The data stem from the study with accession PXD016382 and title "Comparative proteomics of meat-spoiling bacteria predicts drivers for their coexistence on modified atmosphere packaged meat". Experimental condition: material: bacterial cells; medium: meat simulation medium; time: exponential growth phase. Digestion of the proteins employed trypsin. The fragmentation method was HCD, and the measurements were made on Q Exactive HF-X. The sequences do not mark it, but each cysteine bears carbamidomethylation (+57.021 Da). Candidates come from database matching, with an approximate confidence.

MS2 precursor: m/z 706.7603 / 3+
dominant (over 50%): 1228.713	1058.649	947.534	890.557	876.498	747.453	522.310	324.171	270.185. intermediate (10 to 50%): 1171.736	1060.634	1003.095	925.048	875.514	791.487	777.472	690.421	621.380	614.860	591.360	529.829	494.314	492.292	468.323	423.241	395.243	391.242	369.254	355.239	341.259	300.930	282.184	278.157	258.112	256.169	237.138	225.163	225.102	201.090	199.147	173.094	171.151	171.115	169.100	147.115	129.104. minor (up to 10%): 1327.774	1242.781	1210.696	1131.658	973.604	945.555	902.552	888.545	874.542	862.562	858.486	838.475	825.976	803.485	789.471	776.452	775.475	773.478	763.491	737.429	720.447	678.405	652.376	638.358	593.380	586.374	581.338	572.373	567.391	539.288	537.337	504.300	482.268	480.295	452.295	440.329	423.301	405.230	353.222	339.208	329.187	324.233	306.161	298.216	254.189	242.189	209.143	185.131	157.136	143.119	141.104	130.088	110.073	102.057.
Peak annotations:
102.057 → imm E
110.073 → imm H
129.104 → y1-H2O
130.088 → y1-NH3
141.104 → internal PA-CO
143.119 → a2
147.115 → y1
157.136 → internal AI-CO
169.100 → internal PA
171.115 → b2
171.151 → internal VV-CO
173.094 → internal AE-CO
185.131 → internal AI
199.147 → internal VV
201.090 → internal AE
209.143 → internal HV-CO
225.102 → internal SH
237.138 → internal HV
242.189 → a3
256.169 → internal GVV
258.112 → internal AEG
270.185 → b3
278.157 → y2
282.184 → internal PAI
298.216 → internal VVV
306.161 → internal VSH-H2O
324.171 → internal VSH
341.259 → a4
353.222 → internal PAIA
355.239 → internal GVVV
369.254 → b4
391.242 → y3
405.230 → internal HVPA
423.241 → internal VVSH
440.329 → a5
468.323 → b5
482.268 → internal PAIAE
492.292 → y4
494.314 → b10++
529.829 → b11++
539.288 → internal PAIAEG
567.391 → b6
586.374 → b12++
591.360 → y5
614.860 → y12++
747.453 → y7
763.491 → a8
773.478 → b8-H2O
791.487 → b8
825.976 → y16++
858.486 → y8-H2O
862.562 → a9
875.514 → y17++
876.498 → y8
890.557 → b9
925.048 → y18++
947.534 → y9
1003.095 → y20++
1058.649 → b11
1131.658 → y11
1171.736 → b12
1210.696 → y12-H2O
1228.713 → y12
1242.781 → b13
1327.774 → y13
Matches:
1. LGVVVVSHVPAIAEGVVTLMK 0.99
Formula: C97H168N24O26S; Theoretical neutral mass: 2117.2282 Da; Precursor error: +14.5 ppm; Bonds covered: 18 of 20; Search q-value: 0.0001; Organism: Carnobacterium maltaromaticum; Observed mass: 2117.259 Da; Order not shown by the fragments: S7-H8, G15-V16